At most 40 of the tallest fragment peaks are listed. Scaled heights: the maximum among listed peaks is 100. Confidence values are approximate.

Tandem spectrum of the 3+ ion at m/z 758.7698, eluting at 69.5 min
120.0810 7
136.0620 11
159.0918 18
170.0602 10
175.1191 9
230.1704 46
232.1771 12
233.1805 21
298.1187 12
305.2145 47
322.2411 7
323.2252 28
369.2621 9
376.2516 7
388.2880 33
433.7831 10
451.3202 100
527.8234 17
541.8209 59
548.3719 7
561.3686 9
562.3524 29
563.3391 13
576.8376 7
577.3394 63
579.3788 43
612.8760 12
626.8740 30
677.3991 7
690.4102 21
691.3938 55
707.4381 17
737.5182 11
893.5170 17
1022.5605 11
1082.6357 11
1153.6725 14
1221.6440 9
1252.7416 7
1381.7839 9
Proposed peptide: [+304.2071]-K[+304.2071]ESEAVEWQQK[+304.2071] (prob. 0.99)
Modifications: a TMTpro tag on the N-terminus, a TMTpro tag on K1 and a TMTpro tag on K11 | Molecular formula: C83[13C]21H167N19[15N]6O30 | Calculated mass: 2273.2837 Da | Source protein: Moesin (Msn, P26041) | Species: Mus musculus | Residues whose order the peaks leave open: S3-E4
Fragment assignments: y1 = 451.32; b5^2+ = 577.34; b4^2+ = 541.82; b7^2+ = 691.39; tag ion = 305.21; y2 = 579.38; b6^2+ = 626.87; y2-NH3 = 562.35; y3-NH3 = 690.41; immonium W = 159.09; y3 = 707.44; y4 = 893.52; b5 = 1153.67; b1 = 737.52; b4 = 1082.64; y5 = 1022.56; b2^2+ = 433.78; b1^2+ = 369.26; b7 = 1381.78; y2-H2O = 561.37; b6 = 1252.74

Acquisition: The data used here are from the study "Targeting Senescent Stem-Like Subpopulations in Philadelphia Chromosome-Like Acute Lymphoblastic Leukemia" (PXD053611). Organism of origin: Mus musculus. Recorded for this sample: run type: fraction series; material: leukemia cells from xenograft; health: CRLF2-rearranged Ph-like B-cell acute lymphoblastic leukemia; treatment: ruxolitinib in vivo; extract: TiO2 phosphopeptide enrichment; mixed channels: ruxolitinib 0, 3, 7, 28, 56 days in two xenograft models; fraction: 18. The proteins had been digested by trypsin. Fragmentation by HCD; spectra measured on Q Exactive HF.